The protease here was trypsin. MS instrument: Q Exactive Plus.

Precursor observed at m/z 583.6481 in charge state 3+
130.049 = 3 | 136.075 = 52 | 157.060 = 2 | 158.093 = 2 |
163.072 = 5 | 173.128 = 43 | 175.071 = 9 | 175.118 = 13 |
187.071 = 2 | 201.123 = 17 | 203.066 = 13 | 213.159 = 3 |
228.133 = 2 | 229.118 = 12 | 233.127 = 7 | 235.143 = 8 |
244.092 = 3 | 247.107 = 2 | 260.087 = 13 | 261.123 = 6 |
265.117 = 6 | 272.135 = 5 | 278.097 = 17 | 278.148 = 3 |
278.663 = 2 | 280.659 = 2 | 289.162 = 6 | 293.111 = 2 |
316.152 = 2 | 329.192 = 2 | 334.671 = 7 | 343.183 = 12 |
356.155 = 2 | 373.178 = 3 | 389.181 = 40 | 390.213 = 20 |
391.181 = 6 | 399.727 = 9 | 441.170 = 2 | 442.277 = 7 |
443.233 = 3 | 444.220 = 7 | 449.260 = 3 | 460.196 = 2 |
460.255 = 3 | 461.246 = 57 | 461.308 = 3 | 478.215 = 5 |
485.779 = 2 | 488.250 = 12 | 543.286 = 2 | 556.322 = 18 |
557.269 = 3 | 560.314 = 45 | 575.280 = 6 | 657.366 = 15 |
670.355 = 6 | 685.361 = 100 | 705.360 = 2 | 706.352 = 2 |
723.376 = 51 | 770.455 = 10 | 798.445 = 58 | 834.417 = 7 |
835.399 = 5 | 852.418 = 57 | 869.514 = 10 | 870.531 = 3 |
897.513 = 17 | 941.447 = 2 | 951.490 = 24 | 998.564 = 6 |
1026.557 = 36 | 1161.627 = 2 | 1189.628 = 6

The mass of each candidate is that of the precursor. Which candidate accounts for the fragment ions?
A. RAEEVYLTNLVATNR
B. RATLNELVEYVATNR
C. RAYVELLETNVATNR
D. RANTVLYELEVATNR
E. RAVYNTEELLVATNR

B.

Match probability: 0.99
Assigned peaks: [(136.075, "imm Y"), (158.093, "y1-NH3+"), (175.118, "y1+"), (201.123, "internal-VE-CO"), (213.159, "internal-LV"), (228.133, "internal-LN"), (229.118, "internal-VE"), (244.092, "internal-NE"), (265.117, "internal-EY-CO"), (272.135, "y2-NH3+"), (278.663, "b5++"), (280.659, "y5++"), (289.162, "y2+"), (293.111, "internal-EY"), (329.192, "b3+"), (334.671, "b6-NH3++"), (343.183, "b6++"), (373.178, "y3-NH3+"), (390.213, "y3+"), (399.727, "b7++"), (442.277, "b4+"), (443.233, "y4-H2O+"), (444.220, "y4-NH3+"), (449.260, "b8++"), (461.246, "y4+"), (543.286, "y5-NH3+"), (556.322, "b5+"), (560.314, "y5+"), (657.366, "a6+"), (685.361, "b6+"), (705.360, "y6-H2O+"), (706.352, "y6-NH3+"), (723.376, "y6+"), (770.455, "a7+"), (798.445, "b7+"), (834.417, "y7-H2O+"), (835.399, "y7-NH3+"), (852.418, "y7+"), (869.514, "a8+"), (897.513, "b8+"), (951.490, "y8+"), (998.564, "a9+"), (1026.557, "b9+"), (1161.627, "a10+"), (1189.628, "b10+")]